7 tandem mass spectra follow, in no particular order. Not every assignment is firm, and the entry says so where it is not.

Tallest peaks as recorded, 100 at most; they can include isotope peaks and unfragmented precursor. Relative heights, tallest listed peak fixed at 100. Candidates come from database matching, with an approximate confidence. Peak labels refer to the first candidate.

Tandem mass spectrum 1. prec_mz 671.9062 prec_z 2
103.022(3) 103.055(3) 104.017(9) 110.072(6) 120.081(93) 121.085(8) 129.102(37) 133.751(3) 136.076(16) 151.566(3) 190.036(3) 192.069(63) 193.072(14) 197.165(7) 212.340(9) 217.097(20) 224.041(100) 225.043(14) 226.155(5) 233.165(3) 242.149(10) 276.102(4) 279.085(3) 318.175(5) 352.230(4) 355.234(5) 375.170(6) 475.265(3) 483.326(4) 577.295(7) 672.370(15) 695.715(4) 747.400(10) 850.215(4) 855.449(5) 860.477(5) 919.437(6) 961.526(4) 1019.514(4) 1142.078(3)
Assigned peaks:
y3 318.18
y6 577.30
y8 747.40
y9 860.48
b4 483.33
y1-H2O 129.10
b3-H2O 352.23
Candidate: KLQLIGITGTNGK
How sure: 90%
Cleavages seen: 4 of 12; Residues whose order the peaks leave open: K1-L4, G6-I7, T8-T10, N11-K13

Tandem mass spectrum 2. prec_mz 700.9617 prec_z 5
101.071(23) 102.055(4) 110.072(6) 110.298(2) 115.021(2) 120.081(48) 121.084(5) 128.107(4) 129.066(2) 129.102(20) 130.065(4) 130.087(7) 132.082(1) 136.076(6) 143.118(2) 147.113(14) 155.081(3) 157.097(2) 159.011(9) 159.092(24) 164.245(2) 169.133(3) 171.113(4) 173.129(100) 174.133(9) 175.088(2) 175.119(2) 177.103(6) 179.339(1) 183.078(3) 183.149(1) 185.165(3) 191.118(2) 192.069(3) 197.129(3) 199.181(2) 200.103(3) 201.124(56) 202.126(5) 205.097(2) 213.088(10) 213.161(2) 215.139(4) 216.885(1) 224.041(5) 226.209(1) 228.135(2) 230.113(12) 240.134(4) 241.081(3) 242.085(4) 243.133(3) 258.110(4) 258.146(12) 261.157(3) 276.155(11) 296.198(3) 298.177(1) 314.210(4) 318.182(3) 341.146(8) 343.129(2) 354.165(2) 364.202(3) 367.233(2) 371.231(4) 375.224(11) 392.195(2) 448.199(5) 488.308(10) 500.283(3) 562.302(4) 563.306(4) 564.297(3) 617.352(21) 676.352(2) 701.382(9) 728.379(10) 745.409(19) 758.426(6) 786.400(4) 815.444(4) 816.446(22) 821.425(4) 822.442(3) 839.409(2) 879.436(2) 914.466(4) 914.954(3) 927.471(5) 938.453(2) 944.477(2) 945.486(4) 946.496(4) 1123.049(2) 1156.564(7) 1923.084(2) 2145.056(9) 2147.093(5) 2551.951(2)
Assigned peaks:
y1 147.11
y2 276.16
y3 375.22
y4 488.31
y5 617.35
y6 745.41
y7 816.45
b2 201.12
b3 314.21
b4 371.23
y1-H2O 129.10
y1-NH3 130.09
y2-H2O 258.15
y6-NH3 728.38
y6-H2O^2 364.20
y8-NH3 927.47
b3-H2O 296.20
b5-H2O 500.28
a2 173.13
internal LG-CO 143.12
internal GV 157.10
internal LG 171.11
internal GF-CO 177.10
internal VL-CO 185.17
internal QA 200.10
internal GF 205.10
internal PD 213.09
internal VL 213.16
internal IE-CO 215.14
internal VQ 228.14
internal QE-CO 230.11
internal AAP 240.13
internal IE 243.13
internal QE 258.11
internal LGF 318.18
internal PDQ 341.15
internal GFWG 448.20
Imm-Q 101.07
Imm-E 102.06
Imm-H 110.07
Imm-F 120.08
Imm-W 159.09
Imm-F M+1 121.08
a2 M+1 174.13
b2 M+1 202.13
Candidate: TVLGFWGVQDLHTVVIEGHNAAPDQAQEIVEK
How sure: 90%
Cleavages seen: 10 of 31; Residues whose order the peaks leave open: T1-V2, F5-Q25

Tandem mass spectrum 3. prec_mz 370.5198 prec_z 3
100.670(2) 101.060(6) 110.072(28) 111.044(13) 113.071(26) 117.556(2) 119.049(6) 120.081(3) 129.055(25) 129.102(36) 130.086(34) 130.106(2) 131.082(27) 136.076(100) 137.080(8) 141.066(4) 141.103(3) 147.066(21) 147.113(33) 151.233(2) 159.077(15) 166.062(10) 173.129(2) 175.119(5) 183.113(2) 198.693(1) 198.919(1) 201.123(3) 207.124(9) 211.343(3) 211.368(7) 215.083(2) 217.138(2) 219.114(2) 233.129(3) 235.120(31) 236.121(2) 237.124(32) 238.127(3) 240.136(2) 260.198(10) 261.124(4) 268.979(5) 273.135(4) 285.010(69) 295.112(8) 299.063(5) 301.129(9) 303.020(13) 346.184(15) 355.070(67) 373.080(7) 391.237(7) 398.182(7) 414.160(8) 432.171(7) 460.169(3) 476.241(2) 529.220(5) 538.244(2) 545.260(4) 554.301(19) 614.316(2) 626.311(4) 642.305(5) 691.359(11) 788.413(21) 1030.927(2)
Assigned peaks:
y1 147.11
y2 260.20
y3 391.24
y4 554.30
y5 691.36
y5^2 346.18
y6 788.41
y7^2 476.24
b2 159.08
y1-H2O 129.10
y1-NH3 130.09
b2-H2O 141.07
b5-H2O 538.24
a2 131.08
internal YPH 398.18
internal HYM 432.17
internal PHYM 529.22
internal PHYML 642.31
Imm-H 110.07
Imm-Y 136.08
y1-H2O M+1 130.11
Imm-Y M+1 137.08
Candidate: GTYPHYMLK
How sure: 99%
Cleavages seen: 7 of 8; Residues whose order the peaks leave open: G1-T2

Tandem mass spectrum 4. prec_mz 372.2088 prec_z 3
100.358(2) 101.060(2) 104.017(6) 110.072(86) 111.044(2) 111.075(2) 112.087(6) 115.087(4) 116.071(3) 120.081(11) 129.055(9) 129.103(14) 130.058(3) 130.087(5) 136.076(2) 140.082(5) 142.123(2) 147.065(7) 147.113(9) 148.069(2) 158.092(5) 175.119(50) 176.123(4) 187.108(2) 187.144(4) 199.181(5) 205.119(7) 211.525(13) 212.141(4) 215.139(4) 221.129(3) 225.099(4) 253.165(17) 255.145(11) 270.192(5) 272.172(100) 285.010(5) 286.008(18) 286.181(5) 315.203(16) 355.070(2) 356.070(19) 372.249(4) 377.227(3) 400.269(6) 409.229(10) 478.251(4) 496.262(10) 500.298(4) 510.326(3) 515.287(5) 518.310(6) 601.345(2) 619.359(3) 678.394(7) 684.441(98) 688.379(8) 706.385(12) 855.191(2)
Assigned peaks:
y1 175.12
y2 272.17
y3 409.23
y3^2 205.12
y4 496.26
b2 270.19
b4 518.31
b5 619.36
b6 706.39
y1-NH3 158.09
y2-NH3 255.15
y4-H2O 478.25
b2-NH3 253.17
b4-H2O 500.30
b5-H2O 601.35
b6-H2O 688.38
a6 678.39
internal SH 225.10
Imm-H 110.07
Imm-R-NH3 112.09
Imm-F 120.08
Imm-H M+1 111.08
y1 M+1 176.12
Candidate: IRFTTSHPR
How sure: 99%
Cleavages seen: 6 of 8; Residues whose order the peaks leave open: I1-R2, F3-T4

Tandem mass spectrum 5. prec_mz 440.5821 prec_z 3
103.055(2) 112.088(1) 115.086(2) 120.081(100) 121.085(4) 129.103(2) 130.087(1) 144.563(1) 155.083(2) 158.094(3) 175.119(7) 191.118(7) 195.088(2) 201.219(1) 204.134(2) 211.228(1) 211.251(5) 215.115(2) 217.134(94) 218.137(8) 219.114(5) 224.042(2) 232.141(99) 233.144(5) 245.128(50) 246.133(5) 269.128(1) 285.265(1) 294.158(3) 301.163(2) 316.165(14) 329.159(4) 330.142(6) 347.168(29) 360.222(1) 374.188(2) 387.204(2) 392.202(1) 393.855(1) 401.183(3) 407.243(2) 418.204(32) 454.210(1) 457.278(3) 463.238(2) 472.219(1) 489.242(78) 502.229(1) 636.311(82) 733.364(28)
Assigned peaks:
y2 204.13
y4 360.22
y5 457.28
b2 195.09
b3 294.16
b4 407.24
y1-H2O 129.10
y1-NH3 130.09
y8-NH3^2 392.20
Candidate: GHVLLEDVPGVGK
How sure: 90%
Cleavages seen: 6 of 12; Residues whose order the peaks leave open: G1-H2, L5-V8, G10-V11, G12-K13

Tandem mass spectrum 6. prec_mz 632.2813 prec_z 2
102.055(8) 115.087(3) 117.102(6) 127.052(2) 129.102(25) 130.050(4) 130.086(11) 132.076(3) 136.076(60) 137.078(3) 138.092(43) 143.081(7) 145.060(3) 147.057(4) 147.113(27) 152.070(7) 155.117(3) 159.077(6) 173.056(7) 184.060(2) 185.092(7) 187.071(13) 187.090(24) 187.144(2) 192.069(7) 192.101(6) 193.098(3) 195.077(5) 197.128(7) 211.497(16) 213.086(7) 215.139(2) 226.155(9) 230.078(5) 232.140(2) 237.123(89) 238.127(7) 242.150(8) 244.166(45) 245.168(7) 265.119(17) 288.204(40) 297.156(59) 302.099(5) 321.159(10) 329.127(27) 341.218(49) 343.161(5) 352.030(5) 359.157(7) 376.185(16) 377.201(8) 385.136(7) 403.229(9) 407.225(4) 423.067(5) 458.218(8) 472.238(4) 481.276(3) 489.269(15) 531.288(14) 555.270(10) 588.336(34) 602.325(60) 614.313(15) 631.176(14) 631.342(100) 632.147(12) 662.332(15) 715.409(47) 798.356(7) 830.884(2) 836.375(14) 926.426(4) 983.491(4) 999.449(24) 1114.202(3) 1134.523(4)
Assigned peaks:
y1 147.11
y3 377.20
y6 662.33
y7 836.38
y8 999.45
b2 265.12
y1-H2O 129.10
y1-NH3 130.09
a2 237.12
Imm-E 102.06
Imm-Y 136.08
Imm-Y M+1 137.08
a2 M+1 238.13
Candidate: TYYC[+71.0371]GDITEK
How sure: 90%

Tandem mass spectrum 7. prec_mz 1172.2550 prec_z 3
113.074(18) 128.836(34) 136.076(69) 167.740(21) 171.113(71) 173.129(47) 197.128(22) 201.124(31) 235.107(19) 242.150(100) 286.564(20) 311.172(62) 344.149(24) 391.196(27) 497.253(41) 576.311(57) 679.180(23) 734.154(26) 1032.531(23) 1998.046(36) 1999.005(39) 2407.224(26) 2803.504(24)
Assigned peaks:
y3 391.20
y5 576.31
y9 1032.53
y19 1998.05
b2 171.11
b3 242.15
internal TV-CO 173.13
internal VP 197.13
internal TV 201.12
internal AY 235.11
internal PVN 311.17
internal PVNW 497.25
Imm-Y 136.08
Candidate: GLAYVDEVPVNWC[+71.0371]PALGTVLANEEVIDGKSER
How sure: 60%

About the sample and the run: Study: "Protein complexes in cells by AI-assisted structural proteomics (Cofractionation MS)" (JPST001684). Sample species: Bacillus subtilis subsp. subtilis str. 168. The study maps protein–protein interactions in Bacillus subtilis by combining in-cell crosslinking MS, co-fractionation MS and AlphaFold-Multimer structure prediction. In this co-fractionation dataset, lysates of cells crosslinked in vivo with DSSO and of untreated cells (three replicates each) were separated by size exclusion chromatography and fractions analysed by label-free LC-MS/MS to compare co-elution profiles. Enzymatic digestion was performed using trypsin. These spectra were measured on Q Exactive.